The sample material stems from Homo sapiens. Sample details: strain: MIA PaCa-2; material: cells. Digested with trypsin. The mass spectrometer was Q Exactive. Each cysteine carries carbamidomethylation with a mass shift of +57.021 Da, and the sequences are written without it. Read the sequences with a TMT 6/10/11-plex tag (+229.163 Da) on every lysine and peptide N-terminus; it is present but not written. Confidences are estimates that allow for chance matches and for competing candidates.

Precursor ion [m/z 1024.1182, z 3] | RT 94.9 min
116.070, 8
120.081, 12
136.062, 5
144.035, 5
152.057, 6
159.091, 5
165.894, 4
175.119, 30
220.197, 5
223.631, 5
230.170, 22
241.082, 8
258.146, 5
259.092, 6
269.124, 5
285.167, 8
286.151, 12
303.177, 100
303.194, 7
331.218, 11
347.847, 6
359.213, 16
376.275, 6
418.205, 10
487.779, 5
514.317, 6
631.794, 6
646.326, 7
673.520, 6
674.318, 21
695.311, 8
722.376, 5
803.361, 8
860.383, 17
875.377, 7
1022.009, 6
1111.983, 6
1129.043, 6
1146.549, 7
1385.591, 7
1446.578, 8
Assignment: EEGEEGISFDTEEERQQWEDDQR (90%)
Chemical formula: C124[13C]4H189N34[15N]O53 | Bond coverage: 8 of 22 | Protein: Pre-mRNA-splicing factor ATP-dependent RNA helicase PRP16 (DHX38, Q92620) | Protein positions: 298-320 | Protein's organism: Homo sapiens | Stretches of unproven order: E2-E4, I7-E13, E14-D20
Interpreted peaks: 120.081 = immonium F | 159.091 = immonium W | 175.119 = y1 | 230.170 = tag ion | 241.082 = internal EE-H2O | 258.146 = internal GIS | 259.092 = internal EE | 285.167 = y2-H2O | 286.151 = y2-NH3 | 303.177 = y2 | 331.218 = a1 | 359.213 = b1 | 418.205 = y3 | 646.326 = a4 | 674.318 = b4 | 695.311 = y10^2+ | 803.361 = b5 | 860.383 = b6